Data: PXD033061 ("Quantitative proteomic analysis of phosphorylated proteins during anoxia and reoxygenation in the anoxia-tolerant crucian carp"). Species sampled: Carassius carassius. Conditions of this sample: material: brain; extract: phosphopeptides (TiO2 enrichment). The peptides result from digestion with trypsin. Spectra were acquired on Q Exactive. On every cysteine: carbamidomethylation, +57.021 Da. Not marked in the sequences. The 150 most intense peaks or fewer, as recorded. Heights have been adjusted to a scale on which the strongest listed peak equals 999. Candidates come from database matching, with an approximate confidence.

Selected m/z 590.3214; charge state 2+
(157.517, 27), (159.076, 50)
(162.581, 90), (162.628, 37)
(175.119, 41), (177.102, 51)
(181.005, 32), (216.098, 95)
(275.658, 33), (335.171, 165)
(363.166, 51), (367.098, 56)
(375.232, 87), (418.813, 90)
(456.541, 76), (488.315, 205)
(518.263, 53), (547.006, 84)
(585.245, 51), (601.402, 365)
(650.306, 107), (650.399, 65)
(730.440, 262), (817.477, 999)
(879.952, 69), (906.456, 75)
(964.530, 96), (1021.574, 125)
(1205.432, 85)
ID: TGGFSEILSLR [99%]
Chemical formula: C52H86N14O17; Monoisotopic mass: 1178.6295 Da; Error: -1.1 ppm; Intensity explained: 68%; Bond coverage: 8 of 10; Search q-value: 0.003; Peptide ends: one end was not made by the enzyme; Order not shown by the fragments: T1-G2, S9-L10
Peak identities:
- b2, 159.076
- y1, 175.119
- b3, 216.098
- a4, 335.171
- b4, 363.166
- y3, 375.232
- y4, 488.315
- y5, 601.402
- y6, 730.440
- y7, 817.477
- y9, 1021.574